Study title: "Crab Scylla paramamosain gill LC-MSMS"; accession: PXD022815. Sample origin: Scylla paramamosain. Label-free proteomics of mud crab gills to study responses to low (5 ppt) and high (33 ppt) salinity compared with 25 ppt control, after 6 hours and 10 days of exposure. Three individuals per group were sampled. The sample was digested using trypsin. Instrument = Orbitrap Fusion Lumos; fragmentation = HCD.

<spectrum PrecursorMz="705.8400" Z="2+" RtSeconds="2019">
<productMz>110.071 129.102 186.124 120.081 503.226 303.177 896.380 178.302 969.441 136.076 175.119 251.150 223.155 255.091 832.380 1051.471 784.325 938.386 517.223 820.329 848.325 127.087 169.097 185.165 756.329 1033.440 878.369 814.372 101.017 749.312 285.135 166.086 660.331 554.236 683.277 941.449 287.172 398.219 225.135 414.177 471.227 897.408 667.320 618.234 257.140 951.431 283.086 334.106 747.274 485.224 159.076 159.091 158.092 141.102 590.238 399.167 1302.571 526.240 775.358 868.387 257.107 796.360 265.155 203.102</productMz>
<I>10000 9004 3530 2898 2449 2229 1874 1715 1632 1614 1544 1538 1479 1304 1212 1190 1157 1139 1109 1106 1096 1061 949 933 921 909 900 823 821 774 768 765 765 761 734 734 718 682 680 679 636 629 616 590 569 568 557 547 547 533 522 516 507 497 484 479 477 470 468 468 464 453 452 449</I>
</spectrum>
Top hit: GKTEGM[+15.9949]EFHIVF
ID confidence: 99%
Mods: oxidation on M6 | Elemental formula: C64H95N15O19S | Calculated mass: 1409.6649 Da | Mass error: +0.4 ppm | Backbone bonds with an ion: 7 of 11 | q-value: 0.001 | Cleavage: one end was not made by the enzyme
Labelled peaks: 110.071 H immonium, 120.081 F immonium, 166.086 y1, 169.097 b2-NH3, 186.124 b2, 265.155 y2, 287.172 b3, 334.106 int EGM[+15.9949], 398.219 int FHI, 414.177 int EFH, 517.223 b9(2+), 749.312 b7, 832.380 b8-CH4SO, 868.387 a8, 878.369 b8-H2O, 896.380 b8, 969.441 b9-CH4SO, 1033.440 b9